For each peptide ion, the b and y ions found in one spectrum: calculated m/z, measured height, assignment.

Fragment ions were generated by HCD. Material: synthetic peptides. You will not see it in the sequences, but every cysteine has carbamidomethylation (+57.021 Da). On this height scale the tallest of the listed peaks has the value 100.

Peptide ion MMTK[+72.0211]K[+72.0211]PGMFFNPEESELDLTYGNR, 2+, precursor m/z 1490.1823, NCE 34
175.119;65 (y1)
263.088;51 (b2)
346.183;46 (y3)
509.247;38 (y4)
610.294;52 (y5)
723.378;94 (y6)
838.405;43 (y7)
1167.564;38 (y10)
1522.702;100 (y13)
1636.745;29 (y14)

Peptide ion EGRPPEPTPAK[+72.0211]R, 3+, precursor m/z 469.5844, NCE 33
175.119;16 (y1)
187.071;1 (b2)
220.616;1 (b4^2)
269.143;1 (b5^2)
272.166;25 (y4^2)
333.664;1 (b6^2)
343.172;8 (b3)
371.216;1 (y6^2)
375.235;5 (y2)
382.190;4 (b7^2)
432.714;2 (b8^2)
440.225;3 (b4)
446.272;14 (y3)
537.278;4 (b5)
543.325;100 (y4)
644.373;7 (y5)
666.321;34 (b6)
741.425;20 (y6)
864.421;2 (b8)

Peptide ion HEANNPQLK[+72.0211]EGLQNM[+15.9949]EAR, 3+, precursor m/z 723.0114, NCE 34
175.119;38 (y1)
246.156;15 (y2)
267.109;19 (b2)
332.146;28 (b6^2)
338.146;3 (b3)
375.199;10 (y3)
382.671;3 (y6^2)
396.175;5 (b7^2)
452.189;13 (b4)
452.717;7 (b8^2)
522.234;5 (y4)
552.775;6 (b9^2)
566.232;100 (b5)
632.304;5 (y10^2)
636.277;30 (y5)
663.284;7 (b6)
702.349;4 (b12^2)
764.336;36 (y6)
791.343;48 (b7)
877.420;15 (y7)
904.427;53 (b8)
934.441;59 (y8)
1063.484;60 (y9)
1104.543;10 (b9)
1233.586;5 (b10)
1263.600;30 (y10)
1290.607;8 (b11)
1376.684;15 (y11)

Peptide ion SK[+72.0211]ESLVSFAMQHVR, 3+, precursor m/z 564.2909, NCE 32
175.119;38 (y1)
206.127;4 (y3^2)
274.187;29 (y2)
288.155;86 (b2)
335.676;2 (y5^2)
371.195;19 (y6^2)
402.211;36 (b7^2)
411.246;29 (y3)
417.198;40 (b3)
444.729;13 (y7^2)
475.745;4 (b8^2)
488.245;46 (y8^2)
504.230;6 (b4)
537.779;14 (y9^2)
539.305;42 (y4)
594.321;12 (y10^2)
617.314;9 (b5)
637.837;17 (y11^2)
670.345;56 (y5)
702.359;22 (y12^2)
741.382;77 (y6)
802.417;100 (y13^2)
803.415;18 (b7)
888.451;43 (y7)
975.483;97 (y8)
1074.551;18 (y9)
1187.635;1 (y10)

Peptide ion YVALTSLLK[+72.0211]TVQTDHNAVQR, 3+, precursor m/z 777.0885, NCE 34
175.119;28 (y1)
263.139;100 (b2)
303.178;18 (y2)
334.176;69 (b3)
362.696;3 (y6^2)
402.246;9 (y3)
447.260;4 (b4)
470.733;2 (y8^2)
473.283;12 (y4)
548.308;3 (b5)
584.297;8 (y10^2)
587.326;18 (y5)
634.821;13 (y11^2)
724.385;47 (y6)
734.879;30 (y12^2)
791.421;29 (y13^2)
839.412;20 (y7)
847.963;12 (y14^2)
891.479;22 (y15^2)
940.460;44 (y8)
942.003;23 (y16^2)
998.545;11 (y17^2)
1034.063;23 (y18^2)
1068.518;69 (y9)
1167.587;53 (y10)
1268.634;90 (y11)
1468.750;43 (y12)
1581.834;14 (y13)
1694.918;3 (y14)

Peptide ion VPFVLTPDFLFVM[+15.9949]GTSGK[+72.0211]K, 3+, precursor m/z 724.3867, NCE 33
147.113;49 (y1)
197.128;38 (b2)
344.197;24 (b3)
347.229;31 (y2)
448.231;30 (y8^2)
592.330;25 (y5)
649.352;100 (y6)
796.387;91 (y7)
869.477;46 (b8)
895.455;30 (y8)
1016.545;72 (b9)
1042.524;47 (y9)
1129.629;30 (b10)

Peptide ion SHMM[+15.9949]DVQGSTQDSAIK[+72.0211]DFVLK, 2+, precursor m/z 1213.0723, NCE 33
147.113;28 (y1)
225.098;100 (b2)
260.197;29 (y2)
356.139;73 (b3)
359.265;10 (y3)
503.174;12 (b4)
506.334;29 (y4)
618.201;34 (b5)
621.361;20 (y5)
717.269;28 (b6)
821.477;30 (y6)
845.328;24 (b7)
934.561;13 (y7)
1005.598;10 (y8)
1092.630;13 (y9)
1207.657;12 (y10)
1580.817;16 (y14)